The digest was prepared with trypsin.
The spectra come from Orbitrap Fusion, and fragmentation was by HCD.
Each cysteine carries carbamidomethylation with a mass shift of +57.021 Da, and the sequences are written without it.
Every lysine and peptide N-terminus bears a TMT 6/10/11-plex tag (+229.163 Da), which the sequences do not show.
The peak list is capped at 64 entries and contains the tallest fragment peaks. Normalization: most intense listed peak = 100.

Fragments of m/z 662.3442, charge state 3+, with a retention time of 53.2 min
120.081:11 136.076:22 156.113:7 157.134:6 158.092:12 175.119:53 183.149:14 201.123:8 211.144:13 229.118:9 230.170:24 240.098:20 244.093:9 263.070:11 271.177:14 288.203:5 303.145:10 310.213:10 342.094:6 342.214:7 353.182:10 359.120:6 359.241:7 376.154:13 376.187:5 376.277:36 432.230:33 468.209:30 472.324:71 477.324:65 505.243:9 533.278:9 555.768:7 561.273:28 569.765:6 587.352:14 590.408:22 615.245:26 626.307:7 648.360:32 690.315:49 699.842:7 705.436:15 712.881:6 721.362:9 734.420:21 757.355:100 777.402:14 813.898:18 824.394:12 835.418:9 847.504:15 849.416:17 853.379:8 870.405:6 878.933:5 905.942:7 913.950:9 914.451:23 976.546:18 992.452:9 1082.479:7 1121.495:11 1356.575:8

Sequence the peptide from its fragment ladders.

In neutral form, the 3+ precursor at m/z 662.3442 has a mass of 1984.011 Da.

y series, read from the C-terminus, starting from water plus a proton (19.018):
y1 175.119: +156.101 = R
y2 288.203: +113.084 = L/I
y3 359.241: +71.038 = A
y4 472.324: +113.083 = L/I
y5 587.352: +115.028 = D
y6 734.420: +147.068 = F
y7 847.504: +113.084 = L/I
y8 976.546: +129.042 = E
Interval from the last y ion to the full peptide (MH+): 1008.47 = residues not identified by this step

Series: b; read from: N-terminus; start: a proton (1.007):
b2 432.230: +431.223 = possibly A + M, or D + S, after taking off the terminal +229.16 (order not shown)
b3 561.273: +129.043 = E
b4 690.315: +129.042 = E
b5 853.379: +163.064 = Y

Between the cleavages of b 853.379 and y 976.546, by the precursor mass: 156.10 = R

Partial sequence: <431.223>EEYRELFDLALR. Mass does not tell L from I, so L stands for either.

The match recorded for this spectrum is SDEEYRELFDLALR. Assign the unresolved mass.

431.223 Da is [TMT6plex]-SD, whose residues add up to 431.222.
The peptide's calculated mass is 1984.010 Da.

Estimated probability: 99%
Fragment matches:
  175.119 y1
  288.203 y2
  359.241 y3
  472.324 y4
  587.352 y5
  734.420 y6
  847.504 y7
  976.546 y8
  648.360 y10^2
  712.881 y11^2
  777.402 y12^2
  432.230 b2
  561.273 b3
  690.315 b4
  853.379 b5
  505.243 b6^2
  569.765 b7^2
  626.307 b8^2
  699.842 b9^2
  757.355 b10^2
  813.898 b11^2
  849.416 b12^2
  158.092 y1-17
  271.177 y2-17
  342.214 y3-17
  992.452 b6-17
  1121.495 b7-17
  533.278 a3
  201.123 internal-DL-28
  229.118 internal-DL
  376.187 internal-LFD
  120.081 immonium F
  136.076 immonium Y
  230.170 intact tag